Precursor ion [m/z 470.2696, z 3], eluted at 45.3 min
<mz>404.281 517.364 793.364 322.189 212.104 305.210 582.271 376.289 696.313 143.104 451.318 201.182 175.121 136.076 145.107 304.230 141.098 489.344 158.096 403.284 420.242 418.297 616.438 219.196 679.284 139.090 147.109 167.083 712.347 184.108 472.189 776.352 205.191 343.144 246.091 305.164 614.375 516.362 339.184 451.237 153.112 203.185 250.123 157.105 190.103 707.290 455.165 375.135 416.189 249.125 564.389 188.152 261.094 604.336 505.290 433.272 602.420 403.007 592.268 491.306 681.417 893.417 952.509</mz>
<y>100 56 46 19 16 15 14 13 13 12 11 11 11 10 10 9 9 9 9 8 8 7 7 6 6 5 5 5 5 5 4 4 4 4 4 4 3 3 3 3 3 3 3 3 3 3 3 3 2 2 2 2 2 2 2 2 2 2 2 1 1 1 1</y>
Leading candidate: [iTRAQ8plex]-VIVPNMEFR
Assignment confidence: firm
Other candidates: nothing close
Elemental formula: C57[13C]7H105N16[15N]O16S; Calculated monoisotopic mass: 1407.7851 Da; Precursor mass error: +1.3 ppm; Backbone bonds with an ion: 8 of 8; Protein match: Exportin-2 (CSE1L, P55060); Position in protein: 347-355; Precursor neutral mass: 1407.787 Da; Stretches of unproven order: none
Labelled peaks: 175.121 -> y1 | 184.108 -> internal-PN-CO | 212.104 -> internal-PN | 246.091 -> internal-NM | 305.164 -> y2-NH3 | 305.210 -> tag ion | 322.189 -> y2 | 343.144 -> internal-PNM | 375.135 -> internal-NME | 376.289 -> a1 | 404.281 -> b1 | 451.237 -> y3 | 472.189 -> internal-PNME | 517.364 -> b2 | 582.271 -> y4 | 616.438 -> b3 | 679.284 -> y5-NH3 | 696.313 -> y5 | 776.352 -> y6-NH3 | 793.364 -> y6

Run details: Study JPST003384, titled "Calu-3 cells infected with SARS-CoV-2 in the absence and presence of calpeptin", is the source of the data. Sample from Homo sapiens. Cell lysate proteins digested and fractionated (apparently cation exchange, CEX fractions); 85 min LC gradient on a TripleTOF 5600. Recorded for this sample: strain: Calu-3; material: cells. Digestion was done with trypsin. Mass spectrometer used: TripleTOF 5600.